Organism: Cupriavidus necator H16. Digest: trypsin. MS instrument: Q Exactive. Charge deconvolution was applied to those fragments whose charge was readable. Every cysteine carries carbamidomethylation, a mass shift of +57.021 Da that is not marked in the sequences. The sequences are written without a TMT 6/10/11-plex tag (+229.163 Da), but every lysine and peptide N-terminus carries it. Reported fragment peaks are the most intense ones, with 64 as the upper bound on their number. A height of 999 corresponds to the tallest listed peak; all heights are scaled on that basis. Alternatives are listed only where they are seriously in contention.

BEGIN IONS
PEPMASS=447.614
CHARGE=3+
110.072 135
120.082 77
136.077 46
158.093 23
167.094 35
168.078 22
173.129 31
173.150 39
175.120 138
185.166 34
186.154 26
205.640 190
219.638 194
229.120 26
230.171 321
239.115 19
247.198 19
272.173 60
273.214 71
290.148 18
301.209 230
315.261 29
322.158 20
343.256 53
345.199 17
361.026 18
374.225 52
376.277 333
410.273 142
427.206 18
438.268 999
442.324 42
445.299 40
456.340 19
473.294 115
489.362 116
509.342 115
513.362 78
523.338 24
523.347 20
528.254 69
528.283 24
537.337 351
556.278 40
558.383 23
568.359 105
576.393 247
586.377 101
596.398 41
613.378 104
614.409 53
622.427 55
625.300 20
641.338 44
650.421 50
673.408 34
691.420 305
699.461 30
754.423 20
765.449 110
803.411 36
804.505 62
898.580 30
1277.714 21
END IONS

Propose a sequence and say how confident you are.
AHVIDSLK
Confidence in the match: almost certain, 99%
Close rivals: none

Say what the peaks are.
376.277 -> y1, 489.362 -> y2, 576.393 -> y3, 691.420 -> y4, 804.505 -> y5, 301.209 -> b1, 438.268 -> b2, 219.638 -> b2^2, 537.337 -> b3, 650.421 -> b4, 765.449 -> b5, 558.383 -> y3-H2O, 673.408 -> y4-H2O, 374.225 -> b5-H2O^2, 273.214 -> a1, 410.273 -> a2, 509.342 -> a3, 622.427 -> a4, 229.120 -> ID internal, 110.072 -> imm. H, 230.171 -> cleaved tag

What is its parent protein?
Ferredoxin--NADP reductase 2 (H16_A2592, Q0K8J6), residues 54 to 61.

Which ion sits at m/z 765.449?
The signal at m/z 765.449 corresponds to b5, namely the first 5 residues (AHVID), charge 1+.